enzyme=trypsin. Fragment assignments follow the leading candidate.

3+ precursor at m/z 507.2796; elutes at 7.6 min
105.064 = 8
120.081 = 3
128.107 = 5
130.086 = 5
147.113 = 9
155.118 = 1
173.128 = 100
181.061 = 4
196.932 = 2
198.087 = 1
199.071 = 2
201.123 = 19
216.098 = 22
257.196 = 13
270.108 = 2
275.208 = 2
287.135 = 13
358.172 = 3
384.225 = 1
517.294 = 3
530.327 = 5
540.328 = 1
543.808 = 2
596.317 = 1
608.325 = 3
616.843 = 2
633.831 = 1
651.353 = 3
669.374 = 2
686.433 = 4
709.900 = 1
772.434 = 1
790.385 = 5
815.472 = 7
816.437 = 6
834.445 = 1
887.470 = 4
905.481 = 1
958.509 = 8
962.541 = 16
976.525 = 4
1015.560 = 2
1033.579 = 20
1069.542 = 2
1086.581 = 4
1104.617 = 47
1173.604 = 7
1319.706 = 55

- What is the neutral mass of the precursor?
  1518.817 Da = 3 × (m/z − 1.00728).

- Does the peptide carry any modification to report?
  The answer is no.

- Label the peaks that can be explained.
  immonium F at 120.081; y1-NH3 at 130.086; y1 at 147.113; a2 at 173.128; internal SQ-H2O at 198.087; b2 at 201.123; internal SQ at 216.098; y2-H2O at 257.196; y2 at 275.208; internal SQA at 287.135; internal SQAA at 358.172; internal PGTK at 384.225; y9++ at 517.294; y5 at 530.327; y10-H2O++ at 543.808; y11-NH3++ at 608.325; y11++ at 616.843; y12-H2O++ at 651.353; y6 at 686.433; y7 at 815.472; y8 at 962.541; y9-H2O at 1015.560; y9 at 1033.579; b10-H2O at 1069.542; y10 at 1104.617; y12 at 1319.706

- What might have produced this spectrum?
  TVSQAAFERPGTKK
Conf.: 0.99

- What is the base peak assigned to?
  What appears at m/z 173.128 is a2, namely the first 2 residues (TV), charge 1+, minus CO.

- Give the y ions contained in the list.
  y1, y2, y5, y6, y7, y8, y9, y10, y11 and y12.

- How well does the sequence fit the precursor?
  The m/z calculates to 507.2791, so the error is +1.0 ppm.

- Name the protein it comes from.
  Putative phospholipase (SMACR_07063, A0A8S8ZTS7), residues 384 to 397.